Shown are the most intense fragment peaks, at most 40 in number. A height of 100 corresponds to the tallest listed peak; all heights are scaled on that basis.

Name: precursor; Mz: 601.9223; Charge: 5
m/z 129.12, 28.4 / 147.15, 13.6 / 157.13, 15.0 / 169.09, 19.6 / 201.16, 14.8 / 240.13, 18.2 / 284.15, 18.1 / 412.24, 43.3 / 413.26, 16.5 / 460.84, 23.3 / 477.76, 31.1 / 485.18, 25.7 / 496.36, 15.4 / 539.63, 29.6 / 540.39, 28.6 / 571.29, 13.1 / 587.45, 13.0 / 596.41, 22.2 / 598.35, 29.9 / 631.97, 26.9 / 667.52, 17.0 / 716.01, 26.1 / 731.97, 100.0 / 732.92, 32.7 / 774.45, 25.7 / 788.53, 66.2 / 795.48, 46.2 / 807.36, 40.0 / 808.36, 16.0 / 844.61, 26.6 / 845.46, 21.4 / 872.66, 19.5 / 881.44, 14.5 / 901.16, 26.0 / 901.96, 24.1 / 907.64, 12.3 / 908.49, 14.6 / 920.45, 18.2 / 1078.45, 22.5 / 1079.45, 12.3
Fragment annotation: none made
Best match: unidentified
Precursor neutral mass: 3004.575 Da

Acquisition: The protease used was trypsin. These are HCD spectra acquired on Orbitrap Fusion. Fragment m/z values are accurate only to about 0.5.